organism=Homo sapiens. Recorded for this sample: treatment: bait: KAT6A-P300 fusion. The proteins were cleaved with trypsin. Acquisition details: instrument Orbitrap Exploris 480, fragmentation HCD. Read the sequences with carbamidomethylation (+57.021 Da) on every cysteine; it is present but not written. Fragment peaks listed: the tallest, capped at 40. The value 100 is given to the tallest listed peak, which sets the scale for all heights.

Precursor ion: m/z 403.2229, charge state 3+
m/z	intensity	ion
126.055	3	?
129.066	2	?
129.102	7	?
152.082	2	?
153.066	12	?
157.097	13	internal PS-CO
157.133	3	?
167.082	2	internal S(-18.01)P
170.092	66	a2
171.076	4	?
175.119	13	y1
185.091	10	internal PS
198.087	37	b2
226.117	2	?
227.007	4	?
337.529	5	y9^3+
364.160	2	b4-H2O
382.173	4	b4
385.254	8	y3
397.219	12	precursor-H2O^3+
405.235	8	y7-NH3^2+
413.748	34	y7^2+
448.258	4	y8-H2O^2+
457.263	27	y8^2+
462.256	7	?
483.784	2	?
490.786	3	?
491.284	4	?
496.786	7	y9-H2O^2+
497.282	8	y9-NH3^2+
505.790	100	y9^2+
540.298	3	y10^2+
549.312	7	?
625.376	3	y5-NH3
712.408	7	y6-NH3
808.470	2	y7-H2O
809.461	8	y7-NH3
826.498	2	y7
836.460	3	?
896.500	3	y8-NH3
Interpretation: QS(-18.01)PSPSTRPIR (confidence 0.85)
Modified residues: dehydration on S2 | Monoisotopic mass: 1206.6469 Da | Intensity explained: 86% | Backbone bonds with an ion: 6 of 10 | Precursor neutral mass: 1206.647 Da | Order taken from the database: P5-R8, P9-I10